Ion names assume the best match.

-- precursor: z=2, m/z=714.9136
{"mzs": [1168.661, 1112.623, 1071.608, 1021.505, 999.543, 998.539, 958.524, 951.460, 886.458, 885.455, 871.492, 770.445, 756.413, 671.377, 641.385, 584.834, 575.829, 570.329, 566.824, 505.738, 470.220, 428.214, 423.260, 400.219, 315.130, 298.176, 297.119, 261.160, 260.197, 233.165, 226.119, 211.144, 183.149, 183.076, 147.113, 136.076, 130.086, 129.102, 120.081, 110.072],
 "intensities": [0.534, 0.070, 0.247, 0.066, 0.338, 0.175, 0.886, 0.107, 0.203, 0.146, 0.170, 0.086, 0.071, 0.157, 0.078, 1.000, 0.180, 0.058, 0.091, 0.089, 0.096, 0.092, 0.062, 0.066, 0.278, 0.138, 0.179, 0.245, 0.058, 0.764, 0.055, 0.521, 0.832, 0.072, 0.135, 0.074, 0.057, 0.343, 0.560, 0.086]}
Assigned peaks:
| m/z | ion |
|---|---|
| 147.113 | y1 |
| 260.197 | y2 |
| 423.260 | y3 |
| 570.329 | y4 |
| 671.377 | y5 |
| 770.445 | y6 |
| 871.492 | y7 |
| 958.524 | y8 |
| 1071.608 | y9 |
| 1168.661 | y10 |
| 584.834 | y10 2+ |
| 261.160 | b2 |
| 129.102 | y1-H2O |
| 130.086 | y1-NH3 |
| 575.829 | y10-H2O 2+ |
| 233.165 | a2 |
| 183.149 | int(LP-CO) |
| 211.144 | int(LP) |
| 298.176 | int(PLS) |
| 120.081 | imm(F) |
| 136.076 | imm(Y) |
Peptide matches:
- FLPLSTVTFYLK	very strong
Modifications: none
Molecular formula: C72H109N13O17
Monoisotopic mass: 1427.8064 Da
From protein: LD10456p (Tif-IA, Q9V9M6)
Protein positions: 393-404
Measured neutral mass: 1427.813 Da
Residues whose order the peaks leave open: F1-L2

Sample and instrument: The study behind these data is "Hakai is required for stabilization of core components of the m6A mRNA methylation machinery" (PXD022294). The sample under study is from Drosophila melanogaster. Experimental condition: strain: S2R+; material: cells; silac mix: Hakai knockdown (heavy) vs lacZ control knockdown (light), forward. The enzyme used for digestion was trypsin. The spectra come from Q Exactive Plus, and fragmentation was by HCD.